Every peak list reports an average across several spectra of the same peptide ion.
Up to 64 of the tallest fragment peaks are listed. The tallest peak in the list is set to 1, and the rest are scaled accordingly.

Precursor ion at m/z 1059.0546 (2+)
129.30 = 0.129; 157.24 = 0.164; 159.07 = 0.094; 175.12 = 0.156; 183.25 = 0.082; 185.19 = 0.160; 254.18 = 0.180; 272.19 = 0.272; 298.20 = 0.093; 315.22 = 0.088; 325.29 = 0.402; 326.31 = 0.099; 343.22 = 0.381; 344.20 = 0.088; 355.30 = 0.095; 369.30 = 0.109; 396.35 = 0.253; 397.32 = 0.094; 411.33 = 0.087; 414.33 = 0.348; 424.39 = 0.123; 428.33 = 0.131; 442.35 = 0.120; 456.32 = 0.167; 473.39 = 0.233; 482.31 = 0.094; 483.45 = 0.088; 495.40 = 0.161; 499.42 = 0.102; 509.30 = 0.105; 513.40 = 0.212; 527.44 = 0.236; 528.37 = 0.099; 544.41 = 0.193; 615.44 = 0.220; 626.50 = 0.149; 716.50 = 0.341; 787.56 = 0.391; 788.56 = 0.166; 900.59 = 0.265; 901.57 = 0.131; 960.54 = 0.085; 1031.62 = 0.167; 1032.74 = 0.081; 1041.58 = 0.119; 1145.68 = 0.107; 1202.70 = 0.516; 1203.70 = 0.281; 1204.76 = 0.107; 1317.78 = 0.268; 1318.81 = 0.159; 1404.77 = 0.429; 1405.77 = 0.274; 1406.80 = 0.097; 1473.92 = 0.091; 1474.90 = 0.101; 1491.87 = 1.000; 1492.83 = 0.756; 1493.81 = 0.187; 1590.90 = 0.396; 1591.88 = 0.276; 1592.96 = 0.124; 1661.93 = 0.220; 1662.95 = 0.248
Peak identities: 175.12 is y1, 473.39 is y4, 544.41 is y5, 615.44 is y6, 716.50 is y7, 787.56 is y8, 900.59 is y9, 1031.62 is y10, 1145.68 is y11, 1202.70 is y12, 1317.78 is y13, 1404.77 is y14, 1491.87 is y15, 1590.90 is y16, 1661.93 is y17, 185.19 is b2, 272.19 is b3, 343.22 is b4, 527.44 is b6, 626.50 is b7, 254.18 is b3-H2O, 325.29 is b4-H2O, 315.22 is a4, 428.33 is a5, 499.42 is a6, 157.24 is a2 or y1-H2O, 456.32 is b5 or y4-NH3, 528.37 is b6 13C, 788.56 is y8 13C, 901.57 is y9 13C, 1032.74 is y10 13C, 1203.70 is y12 13C, 1318.81 is y13 13C, 1405.77 is y14 13C, 1492.83 is y15 13C, 1591.88 is y16 13C, 1662.95 is y17 13C
Putative peptide: AISALAVSSDGNMLATAAGQLR (99%)
Modifications: none; Formula: C88H153N27O31S; Calculated monoisotopic mass: 2116.0947 Da; Explained intensity: 74%

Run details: The material is from Zea mays. Peptide fragmentation: HCD. Fragment m/z values are accurate only to about 0.5.